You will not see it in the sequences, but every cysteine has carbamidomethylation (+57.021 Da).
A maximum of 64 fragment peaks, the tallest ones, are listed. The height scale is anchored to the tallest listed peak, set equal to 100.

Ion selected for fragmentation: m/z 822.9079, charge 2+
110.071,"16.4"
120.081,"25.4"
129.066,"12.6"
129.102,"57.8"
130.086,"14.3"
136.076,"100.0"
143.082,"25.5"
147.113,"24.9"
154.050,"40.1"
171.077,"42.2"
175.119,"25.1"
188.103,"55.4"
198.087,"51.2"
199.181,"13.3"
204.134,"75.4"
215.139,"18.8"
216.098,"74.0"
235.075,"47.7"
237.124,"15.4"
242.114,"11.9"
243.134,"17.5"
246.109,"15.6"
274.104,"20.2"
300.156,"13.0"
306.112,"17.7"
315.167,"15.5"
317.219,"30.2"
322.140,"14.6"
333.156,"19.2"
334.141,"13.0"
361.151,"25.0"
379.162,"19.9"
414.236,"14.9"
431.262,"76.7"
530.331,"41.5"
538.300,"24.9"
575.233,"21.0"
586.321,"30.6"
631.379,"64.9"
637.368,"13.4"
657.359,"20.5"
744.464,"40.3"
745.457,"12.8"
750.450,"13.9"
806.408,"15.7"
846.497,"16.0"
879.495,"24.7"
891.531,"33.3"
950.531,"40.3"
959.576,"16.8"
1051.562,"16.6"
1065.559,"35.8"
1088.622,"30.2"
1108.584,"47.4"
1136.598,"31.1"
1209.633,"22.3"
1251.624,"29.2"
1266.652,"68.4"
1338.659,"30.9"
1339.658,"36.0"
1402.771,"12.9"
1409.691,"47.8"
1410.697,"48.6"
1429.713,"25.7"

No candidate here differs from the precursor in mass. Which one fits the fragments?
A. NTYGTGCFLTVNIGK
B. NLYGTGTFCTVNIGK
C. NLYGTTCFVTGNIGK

Option: A; peptide: NTYGTGCFLTVNIGK. Matched ions (b and y): 15 for A, 6 for B and 4 for C.

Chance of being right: 0.99
Identified fragments: 120.08 is immonium F; 129.10 is y1-H2O; 130.09 is y1-NH3; 136.08 is immonium Y; 147.11 is y1; 188.10 is a2; 198.09 is b2-H2O; 204.13 is y2; 215.14 is int. LT; 216.10 is b2; 315.17 is int. TVN; 317.22 is y3; 322.14 is int. TYG; 361.15 is b3-H2O; 379.16 is b3; 414.24 is y4-NH3; 431.26 is y4; 530.33 is y5; 631.38 is y6; 744.46 is y7; 745.46 is y7 M+1; 891.53 is y8; 1051.56 is y9; 1108.58 is y10; 1209.63 is y11; 1266.65 is y12; 1429.71 is y13